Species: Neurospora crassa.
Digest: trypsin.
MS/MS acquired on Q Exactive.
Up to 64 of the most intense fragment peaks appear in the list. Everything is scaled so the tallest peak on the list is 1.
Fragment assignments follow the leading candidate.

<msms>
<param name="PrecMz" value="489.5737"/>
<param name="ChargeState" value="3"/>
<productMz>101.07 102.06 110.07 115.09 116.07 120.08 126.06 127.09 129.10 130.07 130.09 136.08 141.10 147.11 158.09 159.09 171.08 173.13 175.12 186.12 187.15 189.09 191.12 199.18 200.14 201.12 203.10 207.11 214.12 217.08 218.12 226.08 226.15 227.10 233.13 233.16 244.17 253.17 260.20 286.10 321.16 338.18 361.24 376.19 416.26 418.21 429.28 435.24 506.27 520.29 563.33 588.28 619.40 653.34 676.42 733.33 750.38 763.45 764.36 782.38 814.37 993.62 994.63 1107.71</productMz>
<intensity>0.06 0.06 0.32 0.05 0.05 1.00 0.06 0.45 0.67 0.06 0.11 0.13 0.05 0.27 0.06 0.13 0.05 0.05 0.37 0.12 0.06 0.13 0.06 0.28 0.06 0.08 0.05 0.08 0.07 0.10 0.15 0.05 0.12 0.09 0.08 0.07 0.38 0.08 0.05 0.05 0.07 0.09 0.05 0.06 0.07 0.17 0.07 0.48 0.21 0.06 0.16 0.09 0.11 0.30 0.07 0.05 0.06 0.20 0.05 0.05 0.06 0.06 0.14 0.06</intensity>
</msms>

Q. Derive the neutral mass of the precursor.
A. The calculation (m/z − 1.00728) × 3 returns 1465.699 Da.

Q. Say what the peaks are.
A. 175.12 = y1 +R; 338.18 = y2 +Y; 435.24 = y3 +P; 218.12 = y3 2+; 506.27 = y4 +A; 653.34 = y5 +F; 782.38 = y6 +E; 200.14 = b2 +AK; 588.28 = b5 +WDS; 814.37 = b7 +PE; 158.09 = y1-NH3; 321.16 = y2-NH3; 418.21 = y3-NH3; 102.06 = E immonium; 120.08 = F immonium; 136.08 = Y immonium; 159.09 = W immonium

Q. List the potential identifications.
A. AKWDSPEFAPYR (prob. 99%)

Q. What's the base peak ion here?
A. What appears at m/z 120.08 is F immonium, namely the immonium ion of phenylalanine.

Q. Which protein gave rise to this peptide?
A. Enolase-phosphatase E1 (utr4, Q7SBS7), residues 39 to 50.

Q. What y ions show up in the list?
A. y1, y2, y3, y4, y5 and y6.

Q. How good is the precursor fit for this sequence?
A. The calculated m/z is 489.5736, so the error is +0.2 ppm.